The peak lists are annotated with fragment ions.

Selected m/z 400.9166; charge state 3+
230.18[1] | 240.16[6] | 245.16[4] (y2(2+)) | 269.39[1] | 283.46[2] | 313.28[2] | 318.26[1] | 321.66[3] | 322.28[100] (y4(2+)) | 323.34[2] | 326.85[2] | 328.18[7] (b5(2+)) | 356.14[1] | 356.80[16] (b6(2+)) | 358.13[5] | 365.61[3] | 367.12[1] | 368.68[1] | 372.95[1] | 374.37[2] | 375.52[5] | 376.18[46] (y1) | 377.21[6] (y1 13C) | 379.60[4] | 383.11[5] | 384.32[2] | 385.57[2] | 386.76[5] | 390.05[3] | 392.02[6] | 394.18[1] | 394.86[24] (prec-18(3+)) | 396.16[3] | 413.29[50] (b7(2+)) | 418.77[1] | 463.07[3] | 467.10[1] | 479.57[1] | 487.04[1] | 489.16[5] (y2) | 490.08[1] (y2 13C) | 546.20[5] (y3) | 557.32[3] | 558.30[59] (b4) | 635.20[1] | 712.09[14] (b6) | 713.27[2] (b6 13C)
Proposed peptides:
* [TMT6plex]-EAGAPGIK[TMT6plex] - 0.95
Mods: a TMT 6/10/11-plex tag on the N-terminus and a TMT 6/10/11-plex tag on K8; Monoisotopic mass: 1199.7280 Da; Mass error: +0.0 ppm; Bonds covered: 4 of 7; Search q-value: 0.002; Protein match: Zinc transporter SLC39A7 (Slc39a7, Q31125); Protein positions: 127-134; Protein's organism: Mus musculus; Precursor neutral mass: 1199.728 Da

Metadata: Organism of origin: Mus musculus. Peptides were generated by digestion with trypsin. Fragmentation by CID. MS2 resolution: low (0.5 m/z tolerance).